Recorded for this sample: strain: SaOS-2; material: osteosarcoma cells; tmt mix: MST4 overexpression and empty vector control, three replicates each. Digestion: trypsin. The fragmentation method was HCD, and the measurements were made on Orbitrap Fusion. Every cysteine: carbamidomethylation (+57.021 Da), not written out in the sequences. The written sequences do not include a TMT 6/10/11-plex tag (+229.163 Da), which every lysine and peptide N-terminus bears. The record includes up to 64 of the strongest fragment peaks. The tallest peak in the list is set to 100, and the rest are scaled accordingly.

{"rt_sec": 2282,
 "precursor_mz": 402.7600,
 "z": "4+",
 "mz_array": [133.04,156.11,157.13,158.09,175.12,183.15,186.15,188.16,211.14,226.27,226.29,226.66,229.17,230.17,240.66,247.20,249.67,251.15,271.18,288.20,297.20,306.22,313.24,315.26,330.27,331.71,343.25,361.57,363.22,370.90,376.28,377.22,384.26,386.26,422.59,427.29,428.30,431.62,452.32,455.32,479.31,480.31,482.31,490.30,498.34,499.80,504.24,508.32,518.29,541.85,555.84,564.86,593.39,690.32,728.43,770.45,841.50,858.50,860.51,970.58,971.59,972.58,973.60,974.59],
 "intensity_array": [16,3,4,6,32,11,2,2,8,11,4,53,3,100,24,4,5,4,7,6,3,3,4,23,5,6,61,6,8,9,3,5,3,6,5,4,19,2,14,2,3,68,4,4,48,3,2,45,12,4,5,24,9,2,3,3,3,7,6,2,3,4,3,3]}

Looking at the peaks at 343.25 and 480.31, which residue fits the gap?
The gap is 137.06, which matches histidine (H), residue mass 137.06.

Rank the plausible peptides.
LHLCKPLIR 0.99

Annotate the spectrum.
133.04  immonium C(cam)
158.09  y1-NH3
175.12  y1
183.15  int(PL-CO)
211.14  int(PL)
230.17  tag ion
240.66  b2^2
249.67  y4^2
251.15  int(HL)
271.18  y2-NH3
288.20  y2
297.20  b3^2
315.26  a1
343.25  b1
370.90  b5^3
377.22  b4^2
384.26  y3-NH3
422.59  y8^3
428.30  y5^2
452.32  a2
455.32  int(KP)
480.31  b2
490.30  int(CK-CO)
498.34  y4
499.80  y6-NH3^2
508.32  y6^2
518.29  int(CK)
555.84  b5^2
564.86  y7^2
593.39  b3
728.43  int(LCKP)

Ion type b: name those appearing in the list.
b1, b2, b3, b4 and b5.

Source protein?
PCI domain-containing protein 2 (PCID2, Q5JVF3), residues 185 to 193.

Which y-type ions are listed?
y1, y2, y4, y5, y6, y7 and y8.